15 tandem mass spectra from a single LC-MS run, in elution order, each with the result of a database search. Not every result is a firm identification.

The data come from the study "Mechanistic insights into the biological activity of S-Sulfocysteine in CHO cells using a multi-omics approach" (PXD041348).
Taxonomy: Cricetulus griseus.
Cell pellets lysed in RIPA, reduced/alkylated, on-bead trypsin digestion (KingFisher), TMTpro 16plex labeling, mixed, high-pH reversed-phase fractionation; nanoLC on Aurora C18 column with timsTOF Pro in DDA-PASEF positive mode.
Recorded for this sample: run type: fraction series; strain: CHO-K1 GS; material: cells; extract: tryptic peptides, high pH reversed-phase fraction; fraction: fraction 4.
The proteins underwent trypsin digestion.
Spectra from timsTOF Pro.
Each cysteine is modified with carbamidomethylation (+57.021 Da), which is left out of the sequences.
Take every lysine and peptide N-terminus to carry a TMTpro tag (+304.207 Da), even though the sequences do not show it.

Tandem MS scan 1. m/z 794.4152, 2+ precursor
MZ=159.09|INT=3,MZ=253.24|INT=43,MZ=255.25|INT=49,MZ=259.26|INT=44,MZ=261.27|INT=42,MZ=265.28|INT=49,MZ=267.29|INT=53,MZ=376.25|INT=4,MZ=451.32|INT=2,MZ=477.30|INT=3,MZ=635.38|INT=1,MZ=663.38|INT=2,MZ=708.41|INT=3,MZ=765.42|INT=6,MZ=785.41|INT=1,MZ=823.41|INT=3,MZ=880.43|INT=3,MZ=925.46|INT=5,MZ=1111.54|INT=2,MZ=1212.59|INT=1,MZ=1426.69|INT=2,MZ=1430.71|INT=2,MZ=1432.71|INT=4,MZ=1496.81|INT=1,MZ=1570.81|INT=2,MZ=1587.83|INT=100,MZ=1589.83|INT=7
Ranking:
1. ATWCGPCK, probability 90%
Peak annotations:
1587.83,p
765.42,y4
925.46,y5
376.25,b1
880.43,b5
159.09,imm(W)
477.30,b2
823.41,b4
708.41,y3
663.38,b3
1111.54,y6
451.32,y1
1212.59,y7
635.38,a3
785.41,p-H2O^2+

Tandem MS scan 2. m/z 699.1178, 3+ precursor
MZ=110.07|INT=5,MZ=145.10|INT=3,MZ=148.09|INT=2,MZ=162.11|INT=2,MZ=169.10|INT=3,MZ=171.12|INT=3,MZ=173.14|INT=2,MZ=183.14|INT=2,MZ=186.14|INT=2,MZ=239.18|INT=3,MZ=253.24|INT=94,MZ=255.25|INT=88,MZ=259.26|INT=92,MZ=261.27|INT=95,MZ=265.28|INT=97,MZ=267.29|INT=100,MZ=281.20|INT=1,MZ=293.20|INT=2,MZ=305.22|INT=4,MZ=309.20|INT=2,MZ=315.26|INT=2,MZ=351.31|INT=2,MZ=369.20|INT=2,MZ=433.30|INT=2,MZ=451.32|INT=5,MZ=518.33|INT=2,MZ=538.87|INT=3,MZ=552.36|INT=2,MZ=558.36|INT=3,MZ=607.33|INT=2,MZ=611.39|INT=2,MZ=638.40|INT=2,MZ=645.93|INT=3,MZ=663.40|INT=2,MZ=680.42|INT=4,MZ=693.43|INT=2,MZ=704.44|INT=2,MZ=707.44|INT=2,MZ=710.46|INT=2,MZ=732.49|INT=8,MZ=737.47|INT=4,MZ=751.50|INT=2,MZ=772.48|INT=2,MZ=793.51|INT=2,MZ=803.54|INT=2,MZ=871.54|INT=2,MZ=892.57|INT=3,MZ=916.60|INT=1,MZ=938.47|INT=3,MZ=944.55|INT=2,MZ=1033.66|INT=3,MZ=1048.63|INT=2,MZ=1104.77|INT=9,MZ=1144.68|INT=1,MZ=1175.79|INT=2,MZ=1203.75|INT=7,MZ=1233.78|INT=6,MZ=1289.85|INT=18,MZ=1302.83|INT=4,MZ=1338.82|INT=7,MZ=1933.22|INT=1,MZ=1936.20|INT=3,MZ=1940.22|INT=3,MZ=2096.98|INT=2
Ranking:
1. AGKPAAVVLQTK, probability 90%
Peak annotations:
1203.75,b7
451.32,y1
1302.83,b8
680.42,y3
892.57,y5
1033.66,b5
558.36,y8-H2O^2+
793.51,y4
693.43,p-NH3^3+
552.36,y2
663.40,y3-NH3
433.30,b3^2+
772.48,b10^2+

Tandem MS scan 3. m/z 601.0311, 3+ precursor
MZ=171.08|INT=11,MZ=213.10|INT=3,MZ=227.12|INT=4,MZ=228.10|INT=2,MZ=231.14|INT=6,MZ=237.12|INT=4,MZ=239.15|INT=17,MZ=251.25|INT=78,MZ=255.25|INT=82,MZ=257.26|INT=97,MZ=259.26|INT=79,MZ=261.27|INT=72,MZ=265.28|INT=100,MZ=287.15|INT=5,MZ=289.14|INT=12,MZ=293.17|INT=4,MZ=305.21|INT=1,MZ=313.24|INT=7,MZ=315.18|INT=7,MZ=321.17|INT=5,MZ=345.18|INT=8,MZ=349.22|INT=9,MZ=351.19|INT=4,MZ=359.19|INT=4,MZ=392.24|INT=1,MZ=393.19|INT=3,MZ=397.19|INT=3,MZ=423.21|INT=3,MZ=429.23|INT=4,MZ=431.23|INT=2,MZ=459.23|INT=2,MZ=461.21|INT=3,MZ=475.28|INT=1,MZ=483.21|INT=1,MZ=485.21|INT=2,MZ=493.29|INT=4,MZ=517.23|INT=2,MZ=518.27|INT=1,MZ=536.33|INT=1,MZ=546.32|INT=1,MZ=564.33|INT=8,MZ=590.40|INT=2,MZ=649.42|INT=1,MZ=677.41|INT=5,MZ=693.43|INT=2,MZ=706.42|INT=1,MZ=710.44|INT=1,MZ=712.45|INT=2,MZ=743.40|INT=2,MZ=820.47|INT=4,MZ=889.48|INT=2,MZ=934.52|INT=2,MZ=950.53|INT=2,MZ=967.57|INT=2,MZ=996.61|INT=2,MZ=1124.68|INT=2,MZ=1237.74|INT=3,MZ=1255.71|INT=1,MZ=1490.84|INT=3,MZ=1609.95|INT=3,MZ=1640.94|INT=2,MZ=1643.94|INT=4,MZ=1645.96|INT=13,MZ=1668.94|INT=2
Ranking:
1. STAIQELFKR, probability 85%
Peak annotations:
564.33,b3
677.41,b4
493.29,b2
1609.95,b9-NH3
1237.74,y7
1124.68,y6
934.52,b6
996.61,y5
590.40,y2-NH3
392.24,b1
649.42,a4
475.28,b2-H2O
305.21,whole tag
536.33,a3
546.32,b3-H2O

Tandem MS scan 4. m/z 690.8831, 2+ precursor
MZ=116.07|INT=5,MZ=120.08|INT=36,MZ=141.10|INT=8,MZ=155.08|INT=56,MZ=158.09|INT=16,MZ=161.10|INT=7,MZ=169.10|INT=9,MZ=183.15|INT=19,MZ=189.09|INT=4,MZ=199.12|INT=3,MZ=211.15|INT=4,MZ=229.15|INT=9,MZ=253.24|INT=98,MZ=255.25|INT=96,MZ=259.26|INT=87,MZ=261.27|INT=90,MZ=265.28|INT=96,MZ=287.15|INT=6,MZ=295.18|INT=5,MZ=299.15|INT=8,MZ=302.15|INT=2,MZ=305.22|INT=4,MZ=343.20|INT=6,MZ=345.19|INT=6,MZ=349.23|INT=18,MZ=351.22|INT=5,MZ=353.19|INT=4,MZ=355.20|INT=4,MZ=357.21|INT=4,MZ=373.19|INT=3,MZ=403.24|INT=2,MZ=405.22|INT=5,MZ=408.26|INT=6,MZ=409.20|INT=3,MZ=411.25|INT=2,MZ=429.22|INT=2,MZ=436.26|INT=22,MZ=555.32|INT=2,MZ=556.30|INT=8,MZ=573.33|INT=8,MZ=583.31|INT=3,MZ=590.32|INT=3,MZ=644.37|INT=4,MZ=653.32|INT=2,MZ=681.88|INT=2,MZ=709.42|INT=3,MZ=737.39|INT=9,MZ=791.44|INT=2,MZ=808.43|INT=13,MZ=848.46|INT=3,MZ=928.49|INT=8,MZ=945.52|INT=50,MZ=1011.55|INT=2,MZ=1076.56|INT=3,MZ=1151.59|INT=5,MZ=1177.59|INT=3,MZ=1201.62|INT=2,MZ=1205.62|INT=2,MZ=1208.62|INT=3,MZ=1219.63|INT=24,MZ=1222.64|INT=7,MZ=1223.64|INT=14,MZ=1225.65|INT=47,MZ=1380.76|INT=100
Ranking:
1. MPGFAPLTSR, probability 99%
Peak annotations:
1380.76,p
945.52,y9
120.08,imm(F)
436.26,b1
158.09,y1-NH3
808.43,b5
737.39,b4
556.30,y5-NH3
928.49,y9-NH3
573.33,y5
408.26,a1
345.19,y3-H2O
305.22,whole tag
644.37,y6
590.32,b3
848.46,y8
791.44,y7
681.88,p-H2O^2+
555.32,y5-H2O

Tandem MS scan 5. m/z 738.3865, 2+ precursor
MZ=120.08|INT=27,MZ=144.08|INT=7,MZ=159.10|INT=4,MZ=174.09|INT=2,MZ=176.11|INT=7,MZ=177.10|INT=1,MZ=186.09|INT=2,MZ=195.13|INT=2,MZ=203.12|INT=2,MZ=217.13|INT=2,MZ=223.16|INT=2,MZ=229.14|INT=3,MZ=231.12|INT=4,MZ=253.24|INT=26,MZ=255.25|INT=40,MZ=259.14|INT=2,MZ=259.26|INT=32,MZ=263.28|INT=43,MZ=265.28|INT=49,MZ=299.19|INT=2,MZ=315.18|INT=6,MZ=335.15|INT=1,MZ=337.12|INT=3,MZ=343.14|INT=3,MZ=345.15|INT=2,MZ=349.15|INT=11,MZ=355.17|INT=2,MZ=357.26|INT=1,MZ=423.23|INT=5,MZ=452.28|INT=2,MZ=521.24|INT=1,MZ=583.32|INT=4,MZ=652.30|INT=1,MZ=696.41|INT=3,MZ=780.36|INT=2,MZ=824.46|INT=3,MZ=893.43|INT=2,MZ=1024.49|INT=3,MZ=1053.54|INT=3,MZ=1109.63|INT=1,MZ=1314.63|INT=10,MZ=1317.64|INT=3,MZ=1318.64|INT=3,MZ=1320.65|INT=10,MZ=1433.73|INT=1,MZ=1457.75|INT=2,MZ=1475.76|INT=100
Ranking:
1. FMIQGGDFTR, probability 80%
Peak annotations:
1475.76,p
120.08,imm(F)
423.23,y3
583.32,b2
696.41,b3
1024.49,y9
1053.54,b7
824.46,b4
452.28,b1
893.43,y8
780.36,y7
259.14,y2-NH3
652.30,y6

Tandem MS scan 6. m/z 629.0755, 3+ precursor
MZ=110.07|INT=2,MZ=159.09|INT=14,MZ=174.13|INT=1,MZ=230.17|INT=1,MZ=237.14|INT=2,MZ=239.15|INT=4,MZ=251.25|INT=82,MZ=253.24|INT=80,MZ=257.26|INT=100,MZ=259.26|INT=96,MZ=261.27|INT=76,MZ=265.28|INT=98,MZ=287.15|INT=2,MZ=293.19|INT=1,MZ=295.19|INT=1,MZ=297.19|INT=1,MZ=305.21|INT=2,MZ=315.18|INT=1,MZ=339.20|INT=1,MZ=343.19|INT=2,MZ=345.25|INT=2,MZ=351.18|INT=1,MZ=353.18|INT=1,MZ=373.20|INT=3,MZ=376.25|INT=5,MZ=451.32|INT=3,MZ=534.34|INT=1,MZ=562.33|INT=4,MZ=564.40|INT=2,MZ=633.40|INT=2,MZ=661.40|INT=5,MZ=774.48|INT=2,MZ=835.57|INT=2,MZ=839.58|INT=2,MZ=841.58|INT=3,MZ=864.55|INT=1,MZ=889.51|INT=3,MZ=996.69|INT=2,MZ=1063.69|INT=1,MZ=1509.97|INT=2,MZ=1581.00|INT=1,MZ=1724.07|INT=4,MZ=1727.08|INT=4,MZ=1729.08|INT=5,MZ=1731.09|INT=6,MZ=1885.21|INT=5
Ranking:
1. AWVLDKLK, probability 90%
Peak annotations:
159.09,imm(W)
376.25,b1
661.40,b3
1885.21,p
562.33,b2
889.51,b5
451.32,y1
564.40,y2
774.48,b4
305.21,whole tag
633.40,a3
996.69,y3
1509.97,y7
534.34,a2

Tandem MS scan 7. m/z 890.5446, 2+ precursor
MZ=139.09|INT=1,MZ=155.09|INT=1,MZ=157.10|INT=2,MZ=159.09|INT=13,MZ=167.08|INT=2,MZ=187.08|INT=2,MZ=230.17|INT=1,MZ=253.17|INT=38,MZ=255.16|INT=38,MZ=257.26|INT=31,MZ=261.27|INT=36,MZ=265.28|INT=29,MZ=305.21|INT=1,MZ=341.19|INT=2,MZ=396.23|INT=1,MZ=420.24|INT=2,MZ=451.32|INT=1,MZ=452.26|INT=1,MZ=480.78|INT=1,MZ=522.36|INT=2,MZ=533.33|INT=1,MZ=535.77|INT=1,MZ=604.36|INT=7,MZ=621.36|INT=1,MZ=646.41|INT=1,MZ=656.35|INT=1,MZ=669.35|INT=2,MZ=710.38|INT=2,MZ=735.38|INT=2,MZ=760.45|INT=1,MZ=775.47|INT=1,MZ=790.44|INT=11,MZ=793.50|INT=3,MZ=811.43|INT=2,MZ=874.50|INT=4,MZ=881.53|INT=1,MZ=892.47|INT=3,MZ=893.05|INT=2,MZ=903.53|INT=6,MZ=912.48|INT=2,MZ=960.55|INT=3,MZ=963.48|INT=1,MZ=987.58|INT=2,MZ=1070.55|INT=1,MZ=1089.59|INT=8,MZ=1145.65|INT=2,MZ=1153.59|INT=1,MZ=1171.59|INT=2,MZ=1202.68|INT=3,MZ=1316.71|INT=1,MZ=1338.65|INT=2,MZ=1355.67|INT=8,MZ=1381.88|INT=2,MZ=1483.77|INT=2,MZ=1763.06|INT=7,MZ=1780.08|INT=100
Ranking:
1. DLINNLGTIAK, probability 90%
Peak annotations:
1780.08,p
874.50,b5
793.50,y5
522.36,y2
987.58,b6
420.24,b1
1145.65,b8
533.33,b2
646.41,b3
451.32,y1
760.45,b4
305.21,whole tag
881.53,p-H2O^2+

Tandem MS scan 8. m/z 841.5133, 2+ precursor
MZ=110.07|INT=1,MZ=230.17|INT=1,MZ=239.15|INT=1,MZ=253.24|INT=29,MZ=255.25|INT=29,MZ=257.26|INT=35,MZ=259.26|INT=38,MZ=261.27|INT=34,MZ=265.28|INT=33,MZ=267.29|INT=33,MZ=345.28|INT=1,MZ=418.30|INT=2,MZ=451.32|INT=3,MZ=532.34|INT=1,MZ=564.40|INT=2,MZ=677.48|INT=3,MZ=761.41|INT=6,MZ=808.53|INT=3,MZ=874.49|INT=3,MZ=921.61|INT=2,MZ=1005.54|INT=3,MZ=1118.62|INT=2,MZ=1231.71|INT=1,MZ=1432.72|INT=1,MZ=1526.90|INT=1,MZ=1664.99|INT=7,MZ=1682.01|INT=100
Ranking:
1. LNNDIMLIK, probability 90%
Peak annotations:
1682.01,p
761.41,b4
451.32,y1
808.53,y4
874.49,b5
1005.54,b6
677.48,y3
1118.62,b7
564.40,y2
418.30,b1
921.61,y5
1231.71,b8
532.34,b2

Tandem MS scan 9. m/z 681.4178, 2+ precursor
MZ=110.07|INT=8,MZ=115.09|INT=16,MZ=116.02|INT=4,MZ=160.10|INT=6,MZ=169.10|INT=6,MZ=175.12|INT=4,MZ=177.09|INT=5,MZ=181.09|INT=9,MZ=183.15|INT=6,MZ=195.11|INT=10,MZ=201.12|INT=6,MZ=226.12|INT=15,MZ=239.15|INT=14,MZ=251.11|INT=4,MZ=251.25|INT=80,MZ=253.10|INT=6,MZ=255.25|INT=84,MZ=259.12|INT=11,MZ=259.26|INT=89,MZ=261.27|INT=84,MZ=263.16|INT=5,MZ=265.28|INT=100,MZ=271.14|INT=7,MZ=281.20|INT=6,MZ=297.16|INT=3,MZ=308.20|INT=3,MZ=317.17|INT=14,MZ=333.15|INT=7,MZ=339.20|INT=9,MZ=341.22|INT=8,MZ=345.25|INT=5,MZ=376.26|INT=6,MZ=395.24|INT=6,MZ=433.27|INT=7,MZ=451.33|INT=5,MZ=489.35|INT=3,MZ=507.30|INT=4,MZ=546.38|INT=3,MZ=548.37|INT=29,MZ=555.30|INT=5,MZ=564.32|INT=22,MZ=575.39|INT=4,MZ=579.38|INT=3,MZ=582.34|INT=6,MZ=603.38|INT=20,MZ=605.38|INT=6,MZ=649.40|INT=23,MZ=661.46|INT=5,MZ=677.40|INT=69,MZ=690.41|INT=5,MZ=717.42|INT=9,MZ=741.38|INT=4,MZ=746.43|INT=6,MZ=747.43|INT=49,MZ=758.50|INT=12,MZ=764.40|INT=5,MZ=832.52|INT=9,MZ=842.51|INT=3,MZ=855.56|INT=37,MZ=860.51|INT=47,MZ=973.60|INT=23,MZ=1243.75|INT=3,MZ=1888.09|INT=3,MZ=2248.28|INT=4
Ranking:
1. QLGSGLLLVTG, probability 75%
Peak annotations:
747.43,b5
860.51,b6
973.60,b7
603.38,b3
832.52,a6
433.27,b1
690.41,b4
177.09,y2
842.51,b6-H2O

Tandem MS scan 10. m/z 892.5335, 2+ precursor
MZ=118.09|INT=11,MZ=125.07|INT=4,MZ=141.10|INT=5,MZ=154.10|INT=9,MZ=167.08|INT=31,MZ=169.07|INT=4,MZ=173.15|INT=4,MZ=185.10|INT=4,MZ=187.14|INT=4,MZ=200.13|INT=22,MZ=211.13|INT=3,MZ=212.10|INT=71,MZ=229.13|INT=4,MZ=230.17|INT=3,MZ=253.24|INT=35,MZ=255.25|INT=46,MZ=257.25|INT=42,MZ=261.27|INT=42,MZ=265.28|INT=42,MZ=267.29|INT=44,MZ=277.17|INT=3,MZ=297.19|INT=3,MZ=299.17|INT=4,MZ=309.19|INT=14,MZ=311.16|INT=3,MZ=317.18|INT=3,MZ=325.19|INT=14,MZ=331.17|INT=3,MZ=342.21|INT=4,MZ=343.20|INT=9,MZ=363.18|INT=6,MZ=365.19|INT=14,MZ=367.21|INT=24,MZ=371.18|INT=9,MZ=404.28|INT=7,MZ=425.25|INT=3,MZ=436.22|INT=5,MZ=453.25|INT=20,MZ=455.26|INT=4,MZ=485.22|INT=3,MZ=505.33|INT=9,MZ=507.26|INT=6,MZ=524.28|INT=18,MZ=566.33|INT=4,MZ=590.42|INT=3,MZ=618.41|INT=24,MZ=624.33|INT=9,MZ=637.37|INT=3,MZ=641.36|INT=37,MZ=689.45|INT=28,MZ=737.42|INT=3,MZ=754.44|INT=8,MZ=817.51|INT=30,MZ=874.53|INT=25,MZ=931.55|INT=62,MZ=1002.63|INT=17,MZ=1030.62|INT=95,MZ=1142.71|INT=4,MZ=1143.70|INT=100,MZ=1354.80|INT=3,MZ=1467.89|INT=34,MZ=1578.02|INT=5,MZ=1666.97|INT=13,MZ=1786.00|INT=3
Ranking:
1. VTIAQGGVLPNIQAV, probability 99%
Peak annotations:
1143.70,b9
1030.62,b8
212.10,internal PN
931.55,b7
641.36,y6
1467.89,b12
817.51,b5
689.45,b4
874.53,b6
618.41,b3
453.25,internal PNIQ
524.28,internal PNIQA
1002.63,a8
325.19,internal LPN
1666.97,b14
118.09,y1
624.33,y6-NH3
505.33,b2
754.44,y7
404.28,b1
299.17,y3-H2O
737.42,y7-NH3
317.18,y3
590.42,a3
1354.80,b11

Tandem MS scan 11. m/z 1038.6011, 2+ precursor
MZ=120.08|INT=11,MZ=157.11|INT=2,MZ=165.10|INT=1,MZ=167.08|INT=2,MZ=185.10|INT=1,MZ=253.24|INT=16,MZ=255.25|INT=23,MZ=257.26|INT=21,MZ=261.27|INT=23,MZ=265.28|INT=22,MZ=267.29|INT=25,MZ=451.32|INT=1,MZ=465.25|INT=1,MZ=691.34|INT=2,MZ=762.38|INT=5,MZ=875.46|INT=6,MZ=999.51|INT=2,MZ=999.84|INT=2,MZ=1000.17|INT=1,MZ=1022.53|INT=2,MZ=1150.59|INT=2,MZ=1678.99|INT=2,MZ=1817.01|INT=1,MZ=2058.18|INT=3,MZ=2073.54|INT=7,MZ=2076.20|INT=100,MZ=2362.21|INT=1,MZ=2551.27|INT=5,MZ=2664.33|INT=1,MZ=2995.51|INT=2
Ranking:
1. FIGNSTAIQELFK, probability 60%
Peak annotations:
2076.20,p
120.08,imm(F)
451.32,y1

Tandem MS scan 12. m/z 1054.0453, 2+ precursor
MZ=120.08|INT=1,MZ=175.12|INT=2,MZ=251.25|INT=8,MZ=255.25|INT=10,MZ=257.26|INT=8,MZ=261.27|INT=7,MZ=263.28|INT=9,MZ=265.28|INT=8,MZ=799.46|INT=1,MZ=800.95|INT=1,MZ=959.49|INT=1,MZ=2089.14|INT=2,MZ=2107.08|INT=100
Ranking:
1. FTFVCPTEIIAFSDR, probability 60%
Peak annotations:
2107.08,p
175.12,y1
799.46,b4
959.49,b5
120.08,imm(F)

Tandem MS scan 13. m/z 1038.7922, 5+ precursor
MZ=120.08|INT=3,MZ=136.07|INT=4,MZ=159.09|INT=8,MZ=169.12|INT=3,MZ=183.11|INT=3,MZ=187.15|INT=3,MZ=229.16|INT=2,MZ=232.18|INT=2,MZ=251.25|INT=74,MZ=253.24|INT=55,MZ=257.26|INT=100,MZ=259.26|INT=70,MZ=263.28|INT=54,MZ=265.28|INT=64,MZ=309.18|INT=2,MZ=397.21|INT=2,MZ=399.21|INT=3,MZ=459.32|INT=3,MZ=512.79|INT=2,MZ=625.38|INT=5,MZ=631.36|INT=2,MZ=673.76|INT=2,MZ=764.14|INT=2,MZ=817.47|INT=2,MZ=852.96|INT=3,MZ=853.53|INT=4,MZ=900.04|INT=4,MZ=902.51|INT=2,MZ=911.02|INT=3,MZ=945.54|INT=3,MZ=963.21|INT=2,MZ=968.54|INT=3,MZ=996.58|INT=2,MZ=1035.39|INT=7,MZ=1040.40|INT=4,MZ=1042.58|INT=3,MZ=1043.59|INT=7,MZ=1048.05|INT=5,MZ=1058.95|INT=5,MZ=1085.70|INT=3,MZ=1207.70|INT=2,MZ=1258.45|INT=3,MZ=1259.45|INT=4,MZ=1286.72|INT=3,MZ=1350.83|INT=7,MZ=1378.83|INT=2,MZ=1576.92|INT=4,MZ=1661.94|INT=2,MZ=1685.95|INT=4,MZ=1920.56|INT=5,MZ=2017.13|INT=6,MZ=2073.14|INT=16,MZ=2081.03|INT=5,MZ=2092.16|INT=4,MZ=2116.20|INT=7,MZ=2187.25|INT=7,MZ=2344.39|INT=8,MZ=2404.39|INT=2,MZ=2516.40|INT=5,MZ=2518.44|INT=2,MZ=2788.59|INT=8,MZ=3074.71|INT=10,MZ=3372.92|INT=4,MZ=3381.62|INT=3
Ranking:
1. QSKPVTTPEEIAQVATISANGDKDIGN[Ammonia-loss]IISDAM[Oxidation]KK, probability 20%
2. QSKPVTTPEEIAQVATISAN[Ammonia-loss]GDKDIGNIISDAM[Oxidation]KK, probability 5%
Too few site-determining ions to place the modification firmly.
Peak annotations, assuming the first:
2344.39,y13
1035.39,p-NH3^5+
1350.83,b7
2516.40,y15
1920.56,y28^2+
1576.92,b9
945.54,b12^2+
1286.72,y6-NH3

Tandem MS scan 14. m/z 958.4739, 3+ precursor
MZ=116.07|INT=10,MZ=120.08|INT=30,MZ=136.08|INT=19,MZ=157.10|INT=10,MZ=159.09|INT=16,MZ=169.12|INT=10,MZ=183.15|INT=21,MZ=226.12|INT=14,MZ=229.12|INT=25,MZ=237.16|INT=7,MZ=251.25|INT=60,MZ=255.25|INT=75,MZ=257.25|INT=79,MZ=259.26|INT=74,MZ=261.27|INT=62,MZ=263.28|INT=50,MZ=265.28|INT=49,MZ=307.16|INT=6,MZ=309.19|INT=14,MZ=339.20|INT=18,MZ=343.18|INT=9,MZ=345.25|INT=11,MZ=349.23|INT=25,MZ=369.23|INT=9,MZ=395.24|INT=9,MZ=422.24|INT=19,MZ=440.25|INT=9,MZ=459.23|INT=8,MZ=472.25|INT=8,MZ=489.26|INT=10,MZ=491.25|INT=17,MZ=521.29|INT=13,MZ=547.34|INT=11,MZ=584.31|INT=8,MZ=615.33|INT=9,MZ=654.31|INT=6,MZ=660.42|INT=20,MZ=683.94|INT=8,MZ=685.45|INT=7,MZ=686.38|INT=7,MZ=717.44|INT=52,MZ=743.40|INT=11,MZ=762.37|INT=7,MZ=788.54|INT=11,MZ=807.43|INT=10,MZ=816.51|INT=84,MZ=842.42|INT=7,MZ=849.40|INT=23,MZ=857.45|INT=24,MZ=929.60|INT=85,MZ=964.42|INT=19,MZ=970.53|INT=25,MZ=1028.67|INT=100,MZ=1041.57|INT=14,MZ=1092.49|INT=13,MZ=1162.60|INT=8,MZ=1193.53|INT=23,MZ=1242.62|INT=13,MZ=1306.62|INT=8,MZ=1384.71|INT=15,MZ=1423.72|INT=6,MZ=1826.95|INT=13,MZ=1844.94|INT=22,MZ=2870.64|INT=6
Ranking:
1. YFAGNLASGGAAGATSLCFVYPLDF, probability 90%
Peak annotations:
120.08,imm(F)
970.53,b6
857.45,b5
136.08,imm(Y)
491.25,y4
1384.71,b12
1041.57,b7
743.40,b4
686.38,b3
654.31,y5
1423.72,b13-H2O

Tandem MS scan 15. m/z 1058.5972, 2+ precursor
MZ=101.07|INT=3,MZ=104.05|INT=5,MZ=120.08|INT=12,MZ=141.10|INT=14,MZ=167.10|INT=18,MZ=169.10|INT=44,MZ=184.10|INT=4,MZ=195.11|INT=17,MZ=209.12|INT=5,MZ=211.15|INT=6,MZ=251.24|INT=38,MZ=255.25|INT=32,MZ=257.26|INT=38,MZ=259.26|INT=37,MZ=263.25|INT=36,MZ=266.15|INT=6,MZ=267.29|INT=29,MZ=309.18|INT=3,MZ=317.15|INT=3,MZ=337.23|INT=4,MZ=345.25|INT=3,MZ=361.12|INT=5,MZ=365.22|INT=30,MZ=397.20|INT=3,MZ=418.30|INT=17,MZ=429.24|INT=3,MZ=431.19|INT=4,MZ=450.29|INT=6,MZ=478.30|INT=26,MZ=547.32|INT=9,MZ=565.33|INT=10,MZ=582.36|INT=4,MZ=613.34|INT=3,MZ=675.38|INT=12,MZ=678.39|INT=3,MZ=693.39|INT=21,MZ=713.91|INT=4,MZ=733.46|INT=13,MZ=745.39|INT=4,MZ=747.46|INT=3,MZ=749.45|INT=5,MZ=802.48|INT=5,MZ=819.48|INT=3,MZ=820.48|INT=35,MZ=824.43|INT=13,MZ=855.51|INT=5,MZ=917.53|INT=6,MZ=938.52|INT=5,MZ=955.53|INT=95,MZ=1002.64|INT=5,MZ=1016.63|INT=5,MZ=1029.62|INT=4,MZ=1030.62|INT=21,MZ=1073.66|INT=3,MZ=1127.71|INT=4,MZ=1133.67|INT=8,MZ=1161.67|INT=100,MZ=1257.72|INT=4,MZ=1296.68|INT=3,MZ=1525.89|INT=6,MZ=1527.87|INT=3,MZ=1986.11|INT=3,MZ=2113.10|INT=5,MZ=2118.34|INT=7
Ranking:
1. LPAFSPLMPPAVISQML, probability 85%
Peak annotations:
1161.67,b8
955.53,y9
820.48,b5
365.22,internal PPAV
478.30,internal PPAVI
1030.62,b7
418.30,b1
733.46,b4
120.08,imm(F)
1133.67,a8
917.53,b6
266.15,internal PPA
1525.89,b12
938.52,y9-NH3
104.05,imm(M)
802.48,b5-H2O
1002.64,a7
101.07,imm(Q)
1296.68,y12